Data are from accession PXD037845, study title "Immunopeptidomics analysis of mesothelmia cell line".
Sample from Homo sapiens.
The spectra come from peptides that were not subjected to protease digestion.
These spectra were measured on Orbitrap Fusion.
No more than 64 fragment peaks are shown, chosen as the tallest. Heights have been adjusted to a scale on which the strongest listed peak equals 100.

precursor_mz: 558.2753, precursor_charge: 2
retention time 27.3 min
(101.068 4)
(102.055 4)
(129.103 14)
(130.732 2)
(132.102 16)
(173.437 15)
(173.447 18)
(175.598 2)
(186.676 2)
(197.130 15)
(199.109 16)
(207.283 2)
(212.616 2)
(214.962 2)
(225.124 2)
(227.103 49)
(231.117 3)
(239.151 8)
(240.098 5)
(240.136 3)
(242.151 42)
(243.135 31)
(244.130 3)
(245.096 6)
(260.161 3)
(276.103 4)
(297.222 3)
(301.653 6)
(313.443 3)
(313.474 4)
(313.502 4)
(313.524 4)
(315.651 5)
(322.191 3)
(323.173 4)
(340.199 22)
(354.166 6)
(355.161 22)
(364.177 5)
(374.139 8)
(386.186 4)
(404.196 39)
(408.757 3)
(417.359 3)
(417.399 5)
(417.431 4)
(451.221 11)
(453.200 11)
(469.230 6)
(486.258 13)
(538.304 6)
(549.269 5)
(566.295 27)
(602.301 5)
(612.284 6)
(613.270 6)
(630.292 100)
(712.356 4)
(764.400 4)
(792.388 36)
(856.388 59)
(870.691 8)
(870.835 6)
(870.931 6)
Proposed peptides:
1. KQM[+15.9949]PEPEQL (confidence 99%)
Modified residues: oxidation on M3
Precursor mass error: +2.9 ppm
Bond coverage: 5 of 8
Protein match: Protein diaphanous homolog 1 (DIAPH1, O60610)
Organism: Homo sapiens
Order taken from the database: K1-M3, P4-E5
Annotated peaks:
630.292: b5
856.388: b7
227.103: int. PE
242.151: y2-H2O
404.196: b3
792.388: b7-CH4SO
243.135: y2-NH3
566.295: b5-CH4SO
355.161: int. PEQ
340.199: b3-CH4SO
199.109: int. PE-CO
132.102: y1
486.258: y4
453.200: int. PEPE
239.151: b2-H2O
374.139: int. M[+15.9949]PE
613.270: b5-NH3
612.284: b5-H2O
469.230: y4-NH3
245.096: int. M[+15.9949]P
315.651: b5++
364.177: b6++
549.269: precursor-H2O++
602.301: a5
102.055: imm(E)
712.356: y6
276.103: int. QM[+15.9949]
386.186: b3-H2O
260.161: y2
240.136: b2-NH3